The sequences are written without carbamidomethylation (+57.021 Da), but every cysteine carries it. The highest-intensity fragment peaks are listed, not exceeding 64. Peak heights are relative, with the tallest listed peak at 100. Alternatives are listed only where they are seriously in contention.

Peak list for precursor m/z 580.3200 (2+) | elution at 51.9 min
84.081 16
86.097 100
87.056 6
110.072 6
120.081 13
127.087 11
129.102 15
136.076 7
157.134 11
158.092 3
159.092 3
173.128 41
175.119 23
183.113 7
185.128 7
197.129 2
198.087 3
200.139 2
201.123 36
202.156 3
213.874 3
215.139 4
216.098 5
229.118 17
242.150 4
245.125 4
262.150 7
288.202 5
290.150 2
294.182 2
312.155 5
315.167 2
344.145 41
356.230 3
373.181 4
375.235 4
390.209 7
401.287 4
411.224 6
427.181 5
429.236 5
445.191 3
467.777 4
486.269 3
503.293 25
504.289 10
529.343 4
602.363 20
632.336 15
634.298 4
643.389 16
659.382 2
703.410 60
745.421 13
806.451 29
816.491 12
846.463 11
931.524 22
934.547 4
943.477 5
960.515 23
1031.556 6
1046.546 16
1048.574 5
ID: IDDITVIQSR
Estimated confidence: 0.99
Molecular formula: C49H86N14O18; Error: +0.9 ppm; Intensity explained: 56%; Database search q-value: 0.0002; Observed mass: 1158.625 Da; Stretches of unproven order: none
Explained peaks:
84.081 16 unknown
86.097 100 immonium L/I
87.056 6 unknown
110.072 6 unknown
120.081 13 unknown
127.087 11 unknown
129.102 15 unknown
136.076 7 unknown
157.134 11 unknown
158.092 3 y1-NH3
159.092 3 unknown
173.128 41 unknown
175.119 23 y1
183.113 7 unknown
185.128 7 unknown
197.129 2 int. IT-H2O
198.087 3 int. QS-H2O
200.139 2 unknown
201.123 36 a2
202.156 3 unknown
213.874 3 unknown
215.139 4 int. IT
216.098 5 int. QS
229.118 17 b2
242.150 4 int. IQ
245.125 4 y2-NH3
262.150 7 y2
288.202 5 unknown
290.150 2 unknown
294.182 2 unknown
312.155 5 unknown
315.167 2 unknown
344.145 41 b3
356.230 3 unknown
373.181 4 y3-NH3
375.235 4 unknown
390.209 7 y3
401.287 4 unknown
411.224 6 unknown
427.181 5 unknown
429.236 5 int. DITV
445.191 3 int. DDIT
467.777 4 unknown
486.269 3 y4-NH3
503.293 25 y4
504.289 10 unknown
529.343 4 unknown
602.363 20 y5
632.336 15 unknown
634.298 4 unknown
643.389 16 unknown
659.382 2 unknown
703.410 60 y6
745.421 13 unknown
806.451 29 unknown
816.491 12 y7
846.463 11 unknown
931.524 22 y8
934.547 4 unknown
943.477 5 unknown
960.515 23 unknown
1031.556 6 unknown
1046.546 16 y9
1048.574 5 unknown

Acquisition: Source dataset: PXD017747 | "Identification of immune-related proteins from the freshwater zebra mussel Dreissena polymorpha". Origin (species): Dreissena polymorpha. Protein cleavage by trypsin. The instrument in this experiment was Q Exactive HF.